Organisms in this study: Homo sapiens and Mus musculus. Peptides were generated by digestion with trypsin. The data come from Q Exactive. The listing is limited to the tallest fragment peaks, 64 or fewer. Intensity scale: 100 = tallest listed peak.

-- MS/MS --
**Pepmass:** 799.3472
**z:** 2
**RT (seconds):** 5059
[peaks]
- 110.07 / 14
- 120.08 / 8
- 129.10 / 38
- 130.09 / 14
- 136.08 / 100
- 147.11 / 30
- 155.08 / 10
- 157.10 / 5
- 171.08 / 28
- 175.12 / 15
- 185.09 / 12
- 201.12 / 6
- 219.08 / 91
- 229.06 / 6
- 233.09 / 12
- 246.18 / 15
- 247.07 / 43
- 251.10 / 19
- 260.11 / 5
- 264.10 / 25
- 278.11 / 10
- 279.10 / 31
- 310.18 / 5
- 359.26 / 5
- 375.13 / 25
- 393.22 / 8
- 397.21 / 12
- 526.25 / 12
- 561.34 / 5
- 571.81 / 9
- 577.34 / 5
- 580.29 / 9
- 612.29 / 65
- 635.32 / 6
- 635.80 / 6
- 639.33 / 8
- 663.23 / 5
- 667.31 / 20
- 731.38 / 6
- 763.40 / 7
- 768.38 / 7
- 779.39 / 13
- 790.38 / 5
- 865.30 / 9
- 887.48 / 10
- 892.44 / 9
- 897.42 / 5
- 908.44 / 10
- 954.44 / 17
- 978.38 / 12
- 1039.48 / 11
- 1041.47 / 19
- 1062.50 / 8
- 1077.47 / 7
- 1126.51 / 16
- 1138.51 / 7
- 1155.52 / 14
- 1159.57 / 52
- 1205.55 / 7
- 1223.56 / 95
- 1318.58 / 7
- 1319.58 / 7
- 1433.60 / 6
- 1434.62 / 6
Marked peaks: 147.11 (y1 +K), 246.18 (y2 +V), 359.26 (y3 +L), 577.34 (y5 +M[+15.9949]A), 779.39 (y7 +SD), 908.44 (y8 +E), 1039.48 (y9 +M), 1126.51 (y10 +S), 1223.56 (y11 +P), 612.29 (y11^2+), 247.07 (b2 +DM), 375.13 (b3 +Q), 129.10 (y1-H2O), 130.09 (y1-NH3), 1159.57 (y11-CH4SO), 1205.55 (y11-H2O), 580.29 (y11-CH4SO^2+), 667.31 (y12-H2O^2+), 229.06 (b2-H2O), 219.08 (a2), 157.10 (int PS-CO), 185.09 (int PS), 260.11 (int MQ)
Peptide matches:
  DMQPSMESDM[+15.9949]ALVK (confidence 0.60)
  DMQPSM[+15.9949]ESDMALVK (confidence 0.40)
Taxon: Homo sapiens
Observed mass: 1596.680 Da